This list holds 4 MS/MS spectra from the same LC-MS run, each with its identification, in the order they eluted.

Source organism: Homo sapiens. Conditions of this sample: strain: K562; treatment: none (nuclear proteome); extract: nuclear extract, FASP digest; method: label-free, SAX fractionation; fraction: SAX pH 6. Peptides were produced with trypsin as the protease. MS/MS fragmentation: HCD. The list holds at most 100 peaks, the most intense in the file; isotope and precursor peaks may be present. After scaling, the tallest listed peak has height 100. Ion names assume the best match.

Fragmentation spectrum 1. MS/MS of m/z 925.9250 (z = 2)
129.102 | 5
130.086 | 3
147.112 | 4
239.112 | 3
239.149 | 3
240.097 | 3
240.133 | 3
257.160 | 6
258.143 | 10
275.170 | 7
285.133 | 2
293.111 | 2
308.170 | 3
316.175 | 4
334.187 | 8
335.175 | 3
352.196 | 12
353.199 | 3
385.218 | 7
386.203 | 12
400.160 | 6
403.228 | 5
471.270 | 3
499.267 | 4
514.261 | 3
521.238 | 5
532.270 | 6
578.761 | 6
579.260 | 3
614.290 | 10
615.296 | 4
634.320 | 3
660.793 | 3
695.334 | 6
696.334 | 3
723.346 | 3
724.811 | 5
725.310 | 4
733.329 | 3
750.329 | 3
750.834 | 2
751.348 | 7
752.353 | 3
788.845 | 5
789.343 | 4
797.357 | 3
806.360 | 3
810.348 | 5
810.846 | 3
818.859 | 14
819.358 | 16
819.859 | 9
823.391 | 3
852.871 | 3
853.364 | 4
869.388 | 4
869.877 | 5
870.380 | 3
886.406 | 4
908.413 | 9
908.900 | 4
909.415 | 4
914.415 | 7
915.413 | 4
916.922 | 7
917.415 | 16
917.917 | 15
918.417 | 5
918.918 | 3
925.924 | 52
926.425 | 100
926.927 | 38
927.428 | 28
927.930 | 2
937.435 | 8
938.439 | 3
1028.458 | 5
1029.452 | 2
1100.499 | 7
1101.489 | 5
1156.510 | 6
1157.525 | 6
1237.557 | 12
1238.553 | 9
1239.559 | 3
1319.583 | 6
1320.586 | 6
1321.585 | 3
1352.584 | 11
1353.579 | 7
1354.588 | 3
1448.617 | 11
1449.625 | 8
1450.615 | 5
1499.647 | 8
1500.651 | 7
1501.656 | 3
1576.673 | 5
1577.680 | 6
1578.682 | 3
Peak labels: y1 +K (147.112); y2 +Q (275.170); y3 +Q (403.228); y4 +E (532.270); y5 +Y (695.334); y6 +Q (823.391); y7 +N (937.435); y8 +Y (1100.499); y9 +H (1237.557); y10 +D (1352.584); y11 +F (1499.647); y11++ (750.329); y12++ +H (818.859); y13++ +T (869.388); b3 +LTH (352.196); b4 +F (499.267); b5 +D (614.290); b6 +H (751.348); b7 +Y (914.415); b8 +N (1028.458); b9 +Q (1156.510); b9++ (578.761); b10 +Y (1319.583); b11 +E (1448.617); b11++ (724.811); b12 +Q (1576.673); b12++ (788.845); b13++ +Q (852.871); y1-H2O (129.102); y1-NH3 (130.086); y2-H2O (257.160); y2-NH3 (258.143); y3-H2O (385.218); y3-NH3 (386.203); y4-H2O (514.261); y6-NH3 (806.360); y12-NH3++ (810.348); b3-H2O (334.187); a4 (471.270); p-H2O++ (916.922); p-NH3++ (917.415); p++ (925.924); internal-TH (239.112); internal-HF (285.133); internal-YE (293.111); internal-HFD (400.160); b3 iso1 (353.199); b9++ iso1 (579.260); b5 iso1 (615.296); y5 iso1 (696.334); b11++ iso1 (725.310); y11++ iso1 (750.834); b6 iso1 (752.353); b12++ iso1 (789.343); y12-NH3++ iso1 (810.846); y12++ iso1 (819.358); y12++ iso2 (819.859); b7 iso1 (915.413); p-NH3++ iso1 (917.917); p-NH3++ iso2 (918.417); p-NH3++ iso3 (918.918); p++ iso1 (926.425); p++ iso2 (926.927); p++ iso3 (927.428); y7 iso1 (938.439); b8 iso1 (1029.452); y9 iso1 (1238.553); y9 iso2 (1239.559); b10 iso1 (1320.586); b10 iso2 (1321.585); y10 iso1 (1353.579); y10 iso2 (1354.588); b11 iso1 (1449.625); y11 iso1 (1500.651); y11 iso2 (1501.656); b12 iso1 (1577.680); b12 iso2 (1578.682)
Ranking: {"LTHFDHYNQYEQQK": "99%"}
PTMs: none | Calculated monoisotopic mass: 1849.8384 Da

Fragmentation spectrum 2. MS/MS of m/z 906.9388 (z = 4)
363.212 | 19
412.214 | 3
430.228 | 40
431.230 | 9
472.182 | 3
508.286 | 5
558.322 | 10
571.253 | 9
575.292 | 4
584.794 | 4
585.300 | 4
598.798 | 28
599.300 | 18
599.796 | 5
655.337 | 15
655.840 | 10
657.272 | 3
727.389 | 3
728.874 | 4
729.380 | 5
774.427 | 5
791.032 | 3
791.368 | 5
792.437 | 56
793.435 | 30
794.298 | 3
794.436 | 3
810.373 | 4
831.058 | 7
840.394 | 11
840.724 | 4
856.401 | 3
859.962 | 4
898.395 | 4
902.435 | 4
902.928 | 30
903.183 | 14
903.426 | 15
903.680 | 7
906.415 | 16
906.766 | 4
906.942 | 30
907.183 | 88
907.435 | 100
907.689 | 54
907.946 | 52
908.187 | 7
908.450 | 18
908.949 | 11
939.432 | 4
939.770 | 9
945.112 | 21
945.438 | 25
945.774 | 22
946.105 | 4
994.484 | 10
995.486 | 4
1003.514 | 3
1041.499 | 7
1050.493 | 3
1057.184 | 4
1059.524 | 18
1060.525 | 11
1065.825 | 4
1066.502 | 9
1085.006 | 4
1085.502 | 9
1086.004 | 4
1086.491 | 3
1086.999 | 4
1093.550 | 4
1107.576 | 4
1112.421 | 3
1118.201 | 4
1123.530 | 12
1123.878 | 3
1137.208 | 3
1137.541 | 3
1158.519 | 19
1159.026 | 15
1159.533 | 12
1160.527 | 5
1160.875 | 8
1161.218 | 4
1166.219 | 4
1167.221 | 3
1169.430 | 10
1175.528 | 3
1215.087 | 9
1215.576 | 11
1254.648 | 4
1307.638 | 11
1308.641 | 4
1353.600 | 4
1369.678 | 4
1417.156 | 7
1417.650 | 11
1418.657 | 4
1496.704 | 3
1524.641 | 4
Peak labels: y4 (430.228); y5 +K (558.322); y7 +PH (792.437); y9 +SD (994.484); y10 +I (1107.576); y11 +F (1254.648); y19++ (1041.499); y20++ +S (1085.006); y21++ +F (1158.519); y22++ +L (1215.087); y22+++ (810.373); y32+++ (1166.219); b10 (1059.524); b11++ +H (598.798); b12++ +L (655.337); b13++ +F (728.874); b17++ (902.928); b22+++ (791.032); b26++ (1417.156); b26+++ (945.112); b29+++ +PHK (1065.825); y4-H2O (412.214); y7-H2O (774.427); b24-NH3++ (1307.638); p-H2O++++ (902.435); p++++ (906.942); internal-PHK (363.212); internal-PHKPD (575.292); y4 iso1 (431.230); b11++ iso1 (599.300); b11++ iso2 (599.796); b12++ iso1 (655.840); b13++ iso1 (729.380); b22+++ iso1 (791.368); y7 iso1 (793.435); y7 iso2 (794.436); b17++ iso1 (903.426); b26+++ iso1 (945.438); b26+++ iso2 (945.774); b26+++ iso3 (946.105); y9 iso1 (995.486); b10 iso1 (1060.525); y20++ iso1 (1085.502); y20++ iso2 (1086.004); y21++ iso1 (1159.026); y21++ iso2 (1159.533); b26++ iso1 (1417.650)
Ranking: {"KEEASSLNSLHLFSSSSNSHNNFISDPHKPDAK": "90%"}
PTMs: none | Calculated monoisotopic mass: 3623.7241 Da

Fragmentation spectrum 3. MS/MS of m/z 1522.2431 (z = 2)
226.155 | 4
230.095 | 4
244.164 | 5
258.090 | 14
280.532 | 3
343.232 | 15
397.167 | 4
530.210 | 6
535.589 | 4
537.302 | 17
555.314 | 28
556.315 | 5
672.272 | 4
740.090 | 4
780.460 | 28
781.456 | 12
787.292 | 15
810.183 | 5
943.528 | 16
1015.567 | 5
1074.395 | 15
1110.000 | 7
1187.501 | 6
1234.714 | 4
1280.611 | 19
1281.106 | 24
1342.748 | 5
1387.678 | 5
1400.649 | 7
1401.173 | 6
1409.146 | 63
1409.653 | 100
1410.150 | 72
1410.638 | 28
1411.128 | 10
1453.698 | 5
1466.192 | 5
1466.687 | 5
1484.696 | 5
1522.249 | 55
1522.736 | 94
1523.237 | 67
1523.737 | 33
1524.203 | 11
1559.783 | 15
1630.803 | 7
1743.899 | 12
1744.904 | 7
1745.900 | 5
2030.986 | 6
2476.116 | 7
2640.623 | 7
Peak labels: y2 +PK (244.164); y3 +V (343.232); y5 +PD (555.314); y7 +PK (780.460); y8 +Y (943.528); y12 (1342.748); y14 +GC(cam) (1559.783); y15 +A (1630.803); y16 +L (1743.899); y19 +TAD (2030.986); y24++ (1280.611); y26++ +PC(cam) (1409.146); b14 (1484.696); b26++ (1400.649); y2-H2O (226.155); y5-H2O (537.302); internal-PC(cam)-CO (230.095); internal-PC(cam) (258.090); internal-PTSED (530.210); y5 iso1 (556.315); y24++ iso1 (1281.106); y26++ iso1 (1409.653); y26++ iso2 (1410.150); y16 iso1 (1744.904); y16 iso2 (1745.900)
Ranking: {"ILPC(cam)PTSEDTADLAGC(cam)SLQAYPKPDVPK": "90%"}
PTMs: carbamidomethylation on C4 and carbamidomethylation on C16 | Calculated monoisotopic mass: 3042.4678 Da

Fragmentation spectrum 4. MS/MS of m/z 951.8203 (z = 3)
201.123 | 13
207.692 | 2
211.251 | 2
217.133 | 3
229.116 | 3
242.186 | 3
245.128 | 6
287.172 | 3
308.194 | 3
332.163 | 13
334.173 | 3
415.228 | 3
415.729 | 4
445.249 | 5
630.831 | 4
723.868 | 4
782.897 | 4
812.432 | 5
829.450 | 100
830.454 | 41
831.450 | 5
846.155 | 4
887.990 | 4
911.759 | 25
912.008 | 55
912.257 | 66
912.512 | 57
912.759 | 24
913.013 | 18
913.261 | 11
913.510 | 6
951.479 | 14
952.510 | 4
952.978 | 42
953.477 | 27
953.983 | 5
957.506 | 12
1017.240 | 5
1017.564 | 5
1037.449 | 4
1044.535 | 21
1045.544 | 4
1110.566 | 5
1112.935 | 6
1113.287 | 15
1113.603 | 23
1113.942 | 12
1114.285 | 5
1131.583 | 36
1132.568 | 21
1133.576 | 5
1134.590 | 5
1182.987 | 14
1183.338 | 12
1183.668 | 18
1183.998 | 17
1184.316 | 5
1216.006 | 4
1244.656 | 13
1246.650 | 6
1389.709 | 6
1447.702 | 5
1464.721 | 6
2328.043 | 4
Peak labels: y7 (829.450); y7++ (415.228); y8 +Q (957.506); y9 +S (1044.535); y10 +S (1131.583); y11 +L (1244.656); y13 +GY (1464.721); b2 +SL (201.123); b3 +M (332.163); b4 +L (445.249); b5++ +K (287.172); b11++ (630.831); b12 +E (1389.709); b13++ +G (723.868); y7-NH3 (812.432); y13-NH3 (1447.702); internal-PF-CO (217.133); internal-VE (229.116); internal-LK (242.186); internal-PF (245.128); internal-GYL (334.173); y7 iso1 (830.454); y9 iso1 (1045.544)
Ranking: {"SLMLKPFESQVEGYLSSQPTQNTIR": "99%"}
PTMs: none | Calculated monoisotopic mass: 2852.4378 Da